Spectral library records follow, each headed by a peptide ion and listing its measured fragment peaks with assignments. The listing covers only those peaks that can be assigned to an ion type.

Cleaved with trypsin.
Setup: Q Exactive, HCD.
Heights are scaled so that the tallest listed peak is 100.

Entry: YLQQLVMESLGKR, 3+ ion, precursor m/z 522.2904
136.076 100 immonium Y
143.118 9 int LG-CO
171.113 5 int LG
173.129 13 int SL-CO
175.119 19 y1
185.165 8 int LV-CO
201.124 19 int SL
213.160 5 int LV
214.155 5 int LQ-CO
242.150 12 int LQ
249.160 69 a2
257.125 11 int QQ
277.155 16 b2
280.680 5 y5++
336.196 4 y6-H2O++
360.236 12 y3
370.209 8 int LQQ
405.213 5 b3
410.721 14 y7++
460.255 13 y8++
516.797 11 y9++
533.275 4 b4
560.352 22 y5
571.822 11 y10-H2O++
572.310 18 y10-NH3++
580.828 9 y10++
635.851 36 y11-H2O++
636.347 54 y11-NH3++
644.857 12 y11++
689.395 24 y6
701.400 10 y12++
820.435 41 y7
919.504 18 y8
1032.587 15 y9
Match probability: 99%

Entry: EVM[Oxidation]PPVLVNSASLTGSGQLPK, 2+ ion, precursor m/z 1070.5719
147.113 4 y1
197.128 3 int PV
229.119 5 b2
242.150 5 int QL
244.166 17 y2
294.182 11 int PPV
357.250 3 y3
358.143 17 b3-H2O
376.154 11 b3
407.266 10 int PPVL
441.216 3 int VM[Oxidation]PP
506.334 7 int PPVLV
651.318 6 b6-H2O
669.325 4 b6
686.387 7 y7
782.417 4 b7
787.437 8 y8
874.493 5 y18-NH3++
881.489 6 b8
882.998 100 y18++
956.517 7 y19++
987.551 7 y10
1058.593 4 y11
1145.620 7 y12
1259.661 20 y13
1358.731 16 y14
1471.813 16 y15
1667.942 7 y17
1764.986 22 y18
Match probability: 99%

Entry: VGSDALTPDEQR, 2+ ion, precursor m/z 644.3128
129.102 28 a2
157.097 21 b2
175.119 22 y1
244.130 8 b3
274.103 9 int SDA
303.178 11 y2
331.125 21 int GSDA
359.154 11 b4
432.219 13 y3
635.310 18 p-H2O++
745.348 100 y6
858.431 45 y7
929.471 22 y8
1044.503 13 y9
1188.551 10 y11
Match probability: 99%